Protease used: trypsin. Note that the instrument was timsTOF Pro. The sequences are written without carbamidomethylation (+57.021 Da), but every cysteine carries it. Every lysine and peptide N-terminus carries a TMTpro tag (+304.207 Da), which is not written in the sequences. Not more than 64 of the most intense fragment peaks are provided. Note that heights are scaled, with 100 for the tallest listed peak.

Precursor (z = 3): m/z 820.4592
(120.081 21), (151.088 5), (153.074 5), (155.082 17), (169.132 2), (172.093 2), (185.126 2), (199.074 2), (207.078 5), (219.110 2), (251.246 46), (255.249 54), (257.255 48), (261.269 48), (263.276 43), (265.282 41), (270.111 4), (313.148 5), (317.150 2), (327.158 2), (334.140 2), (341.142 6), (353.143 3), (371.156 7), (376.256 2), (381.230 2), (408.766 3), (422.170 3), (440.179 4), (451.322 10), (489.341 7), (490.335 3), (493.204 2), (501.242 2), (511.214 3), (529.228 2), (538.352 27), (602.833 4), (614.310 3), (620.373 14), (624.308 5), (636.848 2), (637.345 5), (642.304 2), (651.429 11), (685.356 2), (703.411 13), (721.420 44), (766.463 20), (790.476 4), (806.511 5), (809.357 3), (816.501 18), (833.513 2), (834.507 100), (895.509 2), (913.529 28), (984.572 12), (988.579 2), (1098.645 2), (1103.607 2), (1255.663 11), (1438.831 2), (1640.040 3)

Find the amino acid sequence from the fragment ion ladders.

For precursor m/z 820.4592 and charge 3+: neutral mass 2458.356 Da.

For the y series, read from the C-terminus and start from water plus a proton (19.018):
y1 451.322: +432.304 = K(+304.21)
y2 538.352: +87.030 = S
y3 651.429: +113.077 = L/I
y4 766.463: +115.034 = D
y5 913.529: +147.066 = F
y6 984.572: +71.043 = A
Difference between MH+ and the last y ion: 1474.79 = an unassigned stretch

b series from the N-terminal end, starting value H+ (1.007):
b1 376.256: +375.249 = A with the terminal +304.21
b2 489.341: +113.085 = L/I
b3 620.373: +131.032 = M
b4 721.420: +101.047 = T
b5 834.507: +113.087 = L/I
b7 988.579: +154.072 = a gap, perhaps G + P
b8 1103.607: +115.028 = D

b 1103.607 plus y 984.572 differs from the neutral mass plus two protons by 372.19 = an unassigned stretch

Reading, N- to C-terminus: ALMTL{154.072}D{372.19}AFDLSK (unresolved stretches are given as masses). Mass does not tell L from I, so L stands for either.

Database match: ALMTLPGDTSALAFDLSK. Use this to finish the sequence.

PG weighs 154.074, for the gap of 154.072.
TSAL weighs 372.201, for the gap of 372.19.
Whole peptide: calculated 2458.364 Da, measured 2458.356.

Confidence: almost certain
Assignments: imm(F) = 120.081, int PG = 155.082, int AFD = 334.140, int PGDT = 371.156, b1 = 376.256, y1 = 451.322, b2 = 489.341, int PGDTSA = 529.228, y2 = 538.352, b3 = 620.373, y3 = 651.429, b4-H2O = 703.411, b4 = 721.420, y4 = 766.463, a5 = 806.511, b5-H2O = 816.501, b5 = 834.507, y5-H2O = 895.509, y5 = 913.529, y6 = 984.572, b7 = 988.579, b8 = 1103.607